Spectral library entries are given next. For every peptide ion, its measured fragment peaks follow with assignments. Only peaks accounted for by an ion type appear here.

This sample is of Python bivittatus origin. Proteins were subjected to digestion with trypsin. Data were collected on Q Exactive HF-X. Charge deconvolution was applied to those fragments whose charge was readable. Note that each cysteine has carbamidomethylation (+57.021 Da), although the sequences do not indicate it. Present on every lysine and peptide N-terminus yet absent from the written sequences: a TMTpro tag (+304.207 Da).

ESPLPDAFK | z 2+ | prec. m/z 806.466
120.081 ; intensité 12 F immonium / 305.215 ; intensité 53 cleaved tag / 406.262 ; intensité 11 a1+ / 434.257 ; intensité 55 b1+ / 451.320 ; intensité 75 y1+ /
493.296 ; intensité 6 a2+ / 521.290 ; intensité 30 b2+ / 598.389 ; intensité 15 y2+ / 669.426 ; intensité 38 y3+ / 703.432 ; intensité 20 a4+ /
731.426 ; intensité 45 b4+ / 881.506 ; intensité 70 y5+ / 943.507 ; intensité 27 b6+ / 1014.543 ; intensité 11 b7+ / 1091.642 ; intensité 20 y7+ /
1161.609 ; intensité 7 b8+ / 1178.675 ; intensité 14 y8+ / 1611.928 ; intensité 100 precursor+
Probability correct: 99%

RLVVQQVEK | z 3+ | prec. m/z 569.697
231.161 ; intensité 5 b1++ / 305.215 ; intensité 12 cleaved tag / 451.321 ; intensité 28 y1+ / 557.374 ; intensité 16 b2-NH3+ / 562.353 ; intensité 5 y2-H2O+ /
580.363 ; intensité 31 y2+ / 656.442 ; intensité 27 b3-NH3+ / 673.469 ; intensité 4 b3+ / 679.431 ; intensité 16 y3+ / 744.541 ; intensité 13 a4+ /
755.511 ; intensité 16 b4-NH3+ / 772.537 ; intensité 8 b4+ / 790.470 ; intensité 5 y4-NH3+ / 807.491 ; intensité 6 y4+ / 872.599 ; intensité 11 a5+ /
883.568 ; intensité 6 b5-NH3+ / 900.595 ; intensité 27 b5+ / 918.523 ; intensité 4 y5-NH3+ / 1000.659 ; intensité 29 a6+ / 1028.654 ; intensité 55 b6+ /
1099.727 ; intensité 29 a7+ / 1127.722 ; intensité 20 b7+ / 1228.774 ; intensité 16 a8+ / 1256.766 ; intensité 31 b8+ / 1707.077 ; intensité 100 precursor+
Probability correct: 99%

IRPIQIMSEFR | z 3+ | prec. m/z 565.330
112.087 ; intensité 10 R-NH3 immonium / 120.081 ; intensité 37 F immonium / 158.092 ; intensité 16 y1-NH3+ / 175.119 ; intensité 45 y1+ / 287.703 ; intensité 6 b2++ /
305.161 ; intensité 18 y2-NH3+ / 305.215 ; intensité 19 cleaved tag / 322.187 ; intensité 100 y2+ / 327.716 ; intensité 6 b3-NH3++ / 339.203 ; intensité 6 PIQ internal /
390.303 ; intensité 11 a1+ / 418.298 ; intensité 44 b1+ / 538.263 ; intensité 11 y4+ / 557.373 ; intensité 26 b2-NH3+ / 578.863 ; intensité 14 b7++ /
669.303 ; intensité 18 y5+ / 767.515 ; intensité 5 b4-NH3+ / 782.384 ; intensité 16 y6+ / 893.421 ; intensité 9 y7-NH3+ / 895.568 ; intensité 5 b5-NH3+ /
910.445 ; intensité 18 y7+ / 912.596 ; intensité 10 b5+ / 997.685 ; intensité 10 a6+ / 1025.680 ; intensité 10 b6+ / 1120.582 ; intensité 52 y9+ /
1215.756 ; intensité 6 a8+ / 1225.741 ; intensité 6 b8-H2O+ / 1243.750 ; intensité 20 b8+ / 1259.660 ; intensité 10 y10-NH3+ / 1344.800 ; intensité 15 a9+ /
1354.781 ; intensité 8 b9-H2O+ / 1372.794 ; intensité 42 b9+
Probability correct: 99%

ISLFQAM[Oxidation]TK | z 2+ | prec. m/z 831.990
120.081 ; intensité 5 F immonium / 305.214 ; intensité 47 cleaved tag / 390.303 ; intensité 52 a1+ / 418.298 ; intensité 100 b1+ / 451.320 ; intensité 66 y1+ /
487.319 ; intensité 6 b2-H2O+ / 505.330 ; intensité 54 b2+ / 535.340 ; intensité 10 y2-NH3+ / 552.368 ; intensité 41 y2+ / 590.420 ; intensité 17 a3+ /
600.404 ; intensité 15 b3-H2O+ / 618.414 ; intensité 47 b3+ / 635.405 ; intensité 41 y3-CH4SO+ / 699.403 ; intensité 15 y3+ / 706.442 ; intensité 41 y4-CH4SO+ /
737.488 ; intensité 21 a4+ / 765.483 ; intensité 54 b4+ / 770.441 ; intensité 20 y4+ / 834.500 ; intensité 23 y5-CH4SO+ / 865.546 ; intensité 11 a5+ /
893.542 ; intensité 60 b5+ / 898.497 ; intensité 12 y5+ / 936.584 ; intensité 6 a6+ / 964.578 ; intensité 51 b6+ / 981.568 ; intensité 32 y6-CH4SO+ /
1045.566 ; intensité 13 y6+ / 1047.615 ; intensité 19 b7-CH4SO+ / 1094.653 ; intensité 16 y7-CH4SO+ / 1111.614 ; intensité 8 b7+ / 1148.662 ; intensité 6 b8-CH4SO+ /
1181.684 ; intensité 44 y8-CH4SO+ / 1212.661 ; intensité 4 b8+ / 1245.683 ; intensité 16 y8+
Probability correct: 99%